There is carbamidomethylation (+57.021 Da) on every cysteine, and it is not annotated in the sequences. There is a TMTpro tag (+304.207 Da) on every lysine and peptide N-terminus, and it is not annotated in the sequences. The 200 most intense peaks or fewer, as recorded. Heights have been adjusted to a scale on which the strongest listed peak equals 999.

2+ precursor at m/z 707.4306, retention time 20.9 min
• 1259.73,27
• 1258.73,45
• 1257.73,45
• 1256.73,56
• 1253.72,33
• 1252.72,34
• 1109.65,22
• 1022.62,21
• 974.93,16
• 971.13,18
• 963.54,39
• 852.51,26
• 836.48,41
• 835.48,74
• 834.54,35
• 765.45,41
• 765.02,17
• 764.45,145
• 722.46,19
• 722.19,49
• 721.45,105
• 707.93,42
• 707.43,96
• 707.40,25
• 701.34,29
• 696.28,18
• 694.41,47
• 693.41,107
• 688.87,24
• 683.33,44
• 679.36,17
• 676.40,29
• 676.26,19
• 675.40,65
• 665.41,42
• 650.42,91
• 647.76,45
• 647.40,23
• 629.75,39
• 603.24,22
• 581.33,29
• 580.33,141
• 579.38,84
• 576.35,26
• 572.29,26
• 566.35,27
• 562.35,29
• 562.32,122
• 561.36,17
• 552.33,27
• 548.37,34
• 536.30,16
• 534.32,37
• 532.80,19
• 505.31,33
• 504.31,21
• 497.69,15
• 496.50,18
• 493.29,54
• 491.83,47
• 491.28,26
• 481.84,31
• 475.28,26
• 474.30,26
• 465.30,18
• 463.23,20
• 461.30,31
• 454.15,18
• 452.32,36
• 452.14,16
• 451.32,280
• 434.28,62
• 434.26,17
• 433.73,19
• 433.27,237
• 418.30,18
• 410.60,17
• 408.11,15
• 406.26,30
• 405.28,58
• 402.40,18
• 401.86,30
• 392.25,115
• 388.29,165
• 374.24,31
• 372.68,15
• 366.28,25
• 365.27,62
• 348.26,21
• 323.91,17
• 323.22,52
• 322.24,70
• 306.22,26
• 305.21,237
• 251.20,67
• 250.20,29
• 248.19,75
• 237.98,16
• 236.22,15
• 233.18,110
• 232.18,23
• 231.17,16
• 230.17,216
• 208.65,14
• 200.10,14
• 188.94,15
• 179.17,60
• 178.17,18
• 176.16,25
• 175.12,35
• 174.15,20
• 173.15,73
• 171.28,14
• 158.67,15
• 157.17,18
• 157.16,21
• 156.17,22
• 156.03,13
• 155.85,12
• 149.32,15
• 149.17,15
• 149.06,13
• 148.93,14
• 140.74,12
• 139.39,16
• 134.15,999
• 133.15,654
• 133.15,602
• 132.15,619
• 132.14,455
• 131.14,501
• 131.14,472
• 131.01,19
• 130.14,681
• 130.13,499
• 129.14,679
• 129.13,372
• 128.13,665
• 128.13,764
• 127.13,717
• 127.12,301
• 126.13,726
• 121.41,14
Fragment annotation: y1 (451.32); y2 (579.38); y3 (650.42); y4 (721.45); y5 (834.54); y7 (1022.62); b1 (392.25); b2 (493.29); b3 (580.33); b4 (693.41); b5 (764.45); b6 (835.48); b7 (963.54); y2-H2O (561.36); y2-NH3 (562.35); b2-H2O (475.28); b3-H2O (562.32); b4-H2O (675.40); a2 (465.30); a3 (552.33); a4 (665.41); prec^2+ (707.43); cleaved tag (305.21); reporter (126.13); reporter (127.12); reporter (127.13); reporter (128.13); reporter (128.13); reporter (129.13); reporter (129.14); reporter (130.13); reporter (130.14); reporter (131.14); reporter (131.14); reporter (132.14); reporter (132.15); reporter (133.15); reporter (133.15); reporter (134.15); cleaved tag 13C (306.22); y1 13C (452.32); b3 13C (581.33); b4-H2O 13C (676.40); b4 13C (694.41); prec^2+ 13C (707.93); y4 13C (722.46); b5 13C (765.45); b6 13C (836.48)
Possible identities:
1. STSIAAQK - 99%
PTMs: only the fixed ones
Elemental formula: C49[13C]14H110N12[15N]4O19
Calculated monoisotopic mass: 1412.8484 Da
Explained intensity: 79%
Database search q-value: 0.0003
From protein: Protein-glucosylgalactosylhydroxylysine glucosidase (Pgghg, A6HXL9)
Measured neutral mass: 1412.847 Da

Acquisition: The sample is from Rattus norvegicus. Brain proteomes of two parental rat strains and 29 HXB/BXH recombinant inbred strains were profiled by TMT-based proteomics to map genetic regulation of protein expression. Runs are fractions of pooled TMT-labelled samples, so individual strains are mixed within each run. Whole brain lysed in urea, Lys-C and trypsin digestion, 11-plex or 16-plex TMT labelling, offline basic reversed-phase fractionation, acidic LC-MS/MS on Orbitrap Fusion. The proteins underwent trypsin digestion. Spectra were recorded on Orbitrap Fusion using HCD fragmentation.